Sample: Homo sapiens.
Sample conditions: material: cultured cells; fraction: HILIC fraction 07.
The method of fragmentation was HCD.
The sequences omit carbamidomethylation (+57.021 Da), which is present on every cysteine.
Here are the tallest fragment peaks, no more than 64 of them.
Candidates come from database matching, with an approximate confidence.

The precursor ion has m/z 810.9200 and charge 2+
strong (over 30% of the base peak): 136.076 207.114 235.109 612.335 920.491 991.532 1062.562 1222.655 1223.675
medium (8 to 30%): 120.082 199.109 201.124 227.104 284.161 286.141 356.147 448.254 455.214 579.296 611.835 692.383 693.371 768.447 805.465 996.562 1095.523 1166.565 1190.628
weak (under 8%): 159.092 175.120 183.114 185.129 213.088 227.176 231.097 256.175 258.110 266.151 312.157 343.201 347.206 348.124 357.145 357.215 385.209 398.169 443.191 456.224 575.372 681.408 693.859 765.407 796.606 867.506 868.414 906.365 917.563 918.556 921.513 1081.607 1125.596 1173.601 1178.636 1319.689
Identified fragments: 175.120 -> y1 +R | 347.206 -> y3 +TA | 448.254 -> y4 +T | 579.296 -> y5 +M | 692.383 -> y6 +L | 805.465 -> y7 +I | 920.491 -> y8 +D | 991.532 -> y9 +A | 1062.562 -> y10 +A | 1190.628 -> y11 +Q | 201.124 -> b2 +LS | 183.114 -> b2-18 | 284.161 -> b3-18 | 258.110 -> internal AAD
Peptide: LSTEQAADILMTTAR
Match probability: 0.99
PTMs: none | Cleavages seen: 11 of 14 | Protein: Protein PAT1 homolog 1 (PATL1, Q86TB9) | Protein positions: 604-618 | Species: Homo sapiens